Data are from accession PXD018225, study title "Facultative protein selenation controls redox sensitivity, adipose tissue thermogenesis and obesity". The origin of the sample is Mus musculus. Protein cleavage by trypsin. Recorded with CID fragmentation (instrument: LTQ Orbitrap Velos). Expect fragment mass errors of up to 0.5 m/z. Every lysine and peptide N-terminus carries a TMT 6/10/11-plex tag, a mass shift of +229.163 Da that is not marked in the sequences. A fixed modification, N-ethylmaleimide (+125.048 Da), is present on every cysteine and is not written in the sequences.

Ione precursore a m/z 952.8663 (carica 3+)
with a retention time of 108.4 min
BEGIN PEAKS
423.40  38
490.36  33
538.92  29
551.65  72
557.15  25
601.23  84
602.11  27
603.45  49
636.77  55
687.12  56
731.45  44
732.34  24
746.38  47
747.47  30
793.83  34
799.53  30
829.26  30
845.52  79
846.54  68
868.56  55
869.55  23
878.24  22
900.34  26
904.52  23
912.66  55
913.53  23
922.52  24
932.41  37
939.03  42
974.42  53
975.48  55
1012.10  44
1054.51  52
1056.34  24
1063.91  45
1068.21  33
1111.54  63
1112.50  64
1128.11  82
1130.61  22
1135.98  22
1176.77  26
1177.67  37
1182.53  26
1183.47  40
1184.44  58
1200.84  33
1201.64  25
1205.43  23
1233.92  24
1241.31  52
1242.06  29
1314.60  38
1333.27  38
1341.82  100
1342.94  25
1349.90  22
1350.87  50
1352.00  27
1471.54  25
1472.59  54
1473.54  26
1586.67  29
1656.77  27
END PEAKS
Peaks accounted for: 490.36 [y(2)], 603.45 [y(3)], 687.12 [b(10)-H2O²⁺ or y(14)³⁺], 731.45 [y(4)], 732.34 [y(4) 13C], 799.53 [b(5)], 868.56 [y(5)], 869.55 [y(5) 13C], 912.66 [b(6)], 913.53 [b(6) 13C], 1063.91 [b(15)²⁺], 1176.77 [b(8)], 1184.44 [b(17)²⁺], 1241.31 [b(18)²⁺]
Proposed peptide: TLVQQLYTTLCIEQHQLNK - fairly high, 90%
Modifications: only the fixed ones; Molecular formula: C122[13C]8H212N30[15N]2O37S; Monoisotopic mass: 2855.5621 Da; Precursor mass error: +5.2 ppm; Matched intensity: 22%; Backbone bonds with an ion: 8 of 18; From protein: Calcium uniporter protein, mitochondrial (Mcu, Q3UMR5); Taxon: Mus musculus